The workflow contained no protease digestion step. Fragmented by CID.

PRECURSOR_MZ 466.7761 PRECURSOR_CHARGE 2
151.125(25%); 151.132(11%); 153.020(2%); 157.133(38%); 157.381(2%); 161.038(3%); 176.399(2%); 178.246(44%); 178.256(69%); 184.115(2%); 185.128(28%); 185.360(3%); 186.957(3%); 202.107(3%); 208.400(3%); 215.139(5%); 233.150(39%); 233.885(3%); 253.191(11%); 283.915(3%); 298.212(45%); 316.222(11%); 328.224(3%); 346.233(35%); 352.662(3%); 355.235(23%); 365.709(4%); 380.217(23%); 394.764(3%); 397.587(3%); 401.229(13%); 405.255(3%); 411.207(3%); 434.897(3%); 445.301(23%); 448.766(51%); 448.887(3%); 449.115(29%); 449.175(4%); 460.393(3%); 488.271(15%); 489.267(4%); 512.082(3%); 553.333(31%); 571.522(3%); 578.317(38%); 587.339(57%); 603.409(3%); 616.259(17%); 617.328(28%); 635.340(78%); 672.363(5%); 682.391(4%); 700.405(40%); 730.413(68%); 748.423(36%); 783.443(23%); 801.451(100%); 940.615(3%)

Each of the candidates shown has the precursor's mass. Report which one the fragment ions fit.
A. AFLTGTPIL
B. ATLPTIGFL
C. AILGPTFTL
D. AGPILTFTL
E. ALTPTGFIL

(C)
Matching the b and y ions to the spectrum gives 1 for A, 1 for B, 11 for C, 5 for D and 3 for E.

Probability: 0.99
Identified fragments: a2 at 157.133, b2 at 185.128, y2-H2O at 215.139, y2 at 233.150, b3 at 298.212, b4 at 355.235, y3 at 380.217, b6 at 553.333, y5 at 578.317, y6-H2O at 617.328, y6 at 635.340, b7-H2O at 682.391, b7 at 700.405, y7-H2O at 730.413, y7 at 748.423, b8-H2O at 783.443, b8 at 801.451